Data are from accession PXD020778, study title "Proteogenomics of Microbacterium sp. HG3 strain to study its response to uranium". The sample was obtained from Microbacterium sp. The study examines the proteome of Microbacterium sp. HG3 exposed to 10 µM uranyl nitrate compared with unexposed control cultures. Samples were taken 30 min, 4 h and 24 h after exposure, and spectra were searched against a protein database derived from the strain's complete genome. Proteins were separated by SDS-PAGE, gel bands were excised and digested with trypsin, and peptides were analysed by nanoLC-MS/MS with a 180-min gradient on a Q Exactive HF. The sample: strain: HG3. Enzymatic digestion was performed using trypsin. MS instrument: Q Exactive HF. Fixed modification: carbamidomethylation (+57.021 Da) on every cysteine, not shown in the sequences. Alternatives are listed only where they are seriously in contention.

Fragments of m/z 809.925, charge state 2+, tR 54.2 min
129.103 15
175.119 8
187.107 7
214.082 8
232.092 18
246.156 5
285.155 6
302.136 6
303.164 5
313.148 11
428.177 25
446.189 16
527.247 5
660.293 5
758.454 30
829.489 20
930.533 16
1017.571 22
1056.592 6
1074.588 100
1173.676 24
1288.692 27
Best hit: SGSVDVGSTAGSAALLAR 99%
Modifications: none
Elemental formula: C66H115N21O26
Calculated monoisotopic mass: 1617.8322 Da
Peak annotations:
129.103 15 unknown
175.119 8 y1
187.107 7 int(SV)
214.082 8 b3-H2O
232.092 18 b3
246.156 5 y2
285.155 6 unknown
302.136 6 int(SVD)
303.164 5 unknown
313.148 11 b4-H2O
428.177 25 b5-H2O
446.189 16 b5
527.247 5 b6-H2O
660.293 5 unknown
758.454 30 y8
829.489 20 y9
930.533 16 y10
1017.571 22 y11
1056.592 6 y12-H2O
1074.588 100 y12
1173.676 24 unknown
1288.692 27 y14